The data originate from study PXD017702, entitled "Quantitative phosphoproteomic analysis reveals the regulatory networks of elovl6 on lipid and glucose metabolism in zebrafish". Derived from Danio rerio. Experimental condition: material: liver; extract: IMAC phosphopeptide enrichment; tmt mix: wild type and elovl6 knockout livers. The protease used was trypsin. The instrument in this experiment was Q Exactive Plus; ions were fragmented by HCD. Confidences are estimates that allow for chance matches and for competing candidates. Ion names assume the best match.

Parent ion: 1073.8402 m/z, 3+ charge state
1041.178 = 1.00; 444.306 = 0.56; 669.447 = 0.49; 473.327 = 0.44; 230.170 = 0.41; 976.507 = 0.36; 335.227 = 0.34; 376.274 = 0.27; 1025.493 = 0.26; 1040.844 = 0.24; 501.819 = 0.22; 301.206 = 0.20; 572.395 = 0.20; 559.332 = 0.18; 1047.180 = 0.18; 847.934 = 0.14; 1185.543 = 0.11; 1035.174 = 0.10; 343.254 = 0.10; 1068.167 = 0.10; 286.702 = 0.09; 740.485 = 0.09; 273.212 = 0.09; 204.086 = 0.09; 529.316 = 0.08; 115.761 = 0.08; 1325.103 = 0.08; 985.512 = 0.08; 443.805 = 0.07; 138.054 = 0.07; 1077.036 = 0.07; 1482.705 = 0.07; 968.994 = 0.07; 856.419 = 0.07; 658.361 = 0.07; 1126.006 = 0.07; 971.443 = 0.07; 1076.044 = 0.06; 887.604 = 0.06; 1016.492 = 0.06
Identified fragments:
230.170  cleaved tag
343.254  b_1
376.274  y_1
444.306  y_4^2
473.327  y_2
501.819  y_5^2
529.316  b_3
559.332  y_6^2
658.361  b_4
847.934  y_11^2
856.419  b_6-H3PO4
887.604  y_4
968.994  y_13^2
971.443  b_7-H3PO4
1041.178  p-H3PO4^3
1068.167  p-NH3^3
1076.044  y_15^2
1185.543  b_9-H3PO4
1325.103  b_20-H3PO4^2
Suggested sequence: (+229.16)-LGEEES(+79.97)DVDIEGFEEDDDGK(+229.16)PK(+229.16) (near certain)
Molecular formula: C126[13C]12H215N27[15N]3O55P; Mass error: -0.4 ppm; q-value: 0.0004; Protein: Transcription initiation factor TFIID subunit (taf1, A0A8M9Q3C1); Position in protein: 1755-1776; Precursor neutral mass: 3218.499 Da; Order not shown by the fragments: G2-E3, E5-D7, V8-D9, I10-E11, G12-D16, G19-K20